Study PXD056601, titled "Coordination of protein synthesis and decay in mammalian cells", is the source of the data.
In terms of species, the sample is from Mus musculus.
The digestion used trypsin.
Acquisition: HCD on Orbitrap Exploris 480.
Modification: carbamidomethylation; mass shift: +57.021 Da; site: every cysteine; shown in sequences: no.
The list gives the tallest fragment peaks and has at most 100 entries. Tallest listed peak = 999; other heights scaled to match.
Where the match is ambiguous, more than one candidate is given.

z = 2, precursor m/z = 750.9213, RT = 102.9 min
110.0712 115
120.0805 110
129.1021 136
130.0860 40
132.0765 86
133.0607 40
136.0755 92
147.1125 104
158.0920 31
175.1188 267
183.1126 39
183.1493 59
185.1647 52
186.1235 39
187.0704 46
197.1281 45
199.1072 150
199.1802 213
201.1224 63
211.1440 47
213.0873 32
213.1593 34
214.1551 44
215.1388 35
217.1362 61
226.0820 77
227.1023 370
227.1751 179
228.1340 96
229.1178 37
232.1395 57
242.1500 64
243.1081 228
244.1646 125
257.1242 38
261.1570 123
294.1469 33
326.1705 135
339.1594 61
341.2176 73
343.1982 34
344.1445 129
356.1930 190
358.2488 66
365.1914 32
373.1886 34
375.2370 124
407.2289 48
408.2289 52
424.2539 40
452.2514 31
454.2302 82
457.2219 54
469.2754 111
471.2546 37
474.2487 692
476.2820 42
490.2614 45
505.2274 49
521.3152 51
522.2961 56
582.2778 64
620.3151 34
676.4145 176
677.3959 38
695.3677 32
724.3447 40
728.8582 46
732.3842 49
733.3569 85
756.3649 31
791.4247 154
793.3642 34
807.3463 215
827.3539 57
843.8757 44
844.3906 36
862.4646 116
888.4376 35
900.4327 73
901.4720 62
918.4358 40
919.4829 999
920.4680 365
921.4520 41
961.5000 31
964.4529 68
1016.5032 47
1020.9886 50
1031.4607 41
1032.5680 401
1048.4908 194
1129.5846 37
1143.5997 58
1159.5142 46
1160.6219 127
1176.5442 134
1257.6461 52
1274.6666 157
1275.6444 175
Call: ILNQLGADSLTSLR
Chance of being right: 99%
PTMs: none | Error: -1.8 ppm | Matched intensity: 34% | Cleavages seen: 9 of 13 | Source protein: Transcription factor BTF3 (Btf3, Q64152) | Organism: Mus musculus | Neutral mass: 1499.828 Da | Specificity: one end was not made by the enzyme | Order not fixed by the main ion series: D8-L10, S12-L13
Interpreted peaks: 158.0920 [y1-NH3], 175.1188 [y1], 199.1802 [a2], 227.1751 [b2], 242.1500 [internal-LGA], 341.2176 [b3], 356.1930 [internal-LNQ], 375.2370 [y3], 452.2514 [b4-NH3], 469.2754 [b4], 476.2820 [y4], 791.4247 [y7], 862.4646 [y8], 901.4720 [y9-H2O], 919.4829 [y9], 1032.5680 [y10], 1143.5997 [y11-NH3], 1160.6219 [y11], 1257.6461 [y12-NH3], 1274.6666 [y12]